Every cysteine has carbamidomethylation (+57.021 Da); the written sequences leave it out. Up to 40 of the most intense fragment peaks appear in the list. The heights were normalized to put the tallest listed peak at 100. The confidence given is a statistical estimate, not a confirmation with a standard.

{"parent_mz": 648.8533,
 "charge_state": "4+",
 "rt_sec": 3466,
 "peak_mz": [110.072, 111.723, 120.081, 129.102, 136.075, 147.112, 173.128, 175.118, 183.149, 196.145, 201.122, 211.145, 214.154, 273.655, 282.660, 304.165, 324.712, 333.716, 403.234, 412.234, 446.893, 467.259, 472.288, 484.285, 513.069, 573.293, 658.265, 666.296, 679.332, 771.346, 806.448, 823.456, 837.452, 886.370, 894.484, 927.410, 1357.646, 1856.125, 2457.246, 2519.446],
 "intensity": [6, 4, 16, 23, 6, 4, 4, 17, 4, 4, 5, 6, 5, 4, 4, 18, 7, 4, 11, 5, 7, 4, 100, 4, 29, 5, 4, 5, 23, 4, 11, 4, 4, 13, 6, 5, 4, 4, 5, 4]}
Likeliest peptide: QLKNPLEIVSIPDNHGHIDPSLR (confidence 90%)
Modifications: none
Elemental formula: C114H186N34O35
Error: +0.8 ppm
Bonds covered: 8 of 22
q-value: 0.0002
Protein match: Retinoic acid receptor responder protein 1 (RARRES1, P49788)
Location: 167-189
Taxon: Homo sapiens
Residues whose order the peaks leave open: Q1-N4, P5-E7, I8-I11, P12-D13, N14-H15, H17-D19, P20-L22
Peak labels: immonium H 110.072, internal SI-CO 173.128, y1 175.118, internal PL-CO 183.149, internal SI 201.122, internal PL 211.145, a2 214.154, b5-NH3 2+ 282.660, b7-H2O 2+ 403.234, b7 2+ 412.234, b4-NH3 467.259, y4 472.288, b4 484.285, y10 2+ 573.293, internal PDNHGH 658.265, y12 2+ 679.332, b7-NH3 806.448, b7 823.456, y7 837.452, y8 894.484, y12 1357.646

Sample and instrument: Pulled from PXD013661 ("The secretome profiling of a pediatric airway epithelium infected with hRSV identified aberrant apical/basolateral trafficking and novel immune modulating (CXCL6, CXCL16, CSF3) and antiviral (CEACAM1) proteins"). Organism of origin: Homo sapiens. The sample: material: well-differentiated pediatric bronchial epithelial cell culture secretome; time: 96 hours post-infection. Protease used: trypsin. The mass spectrometer used was Q Exactive, with HCD as the fragmentation method.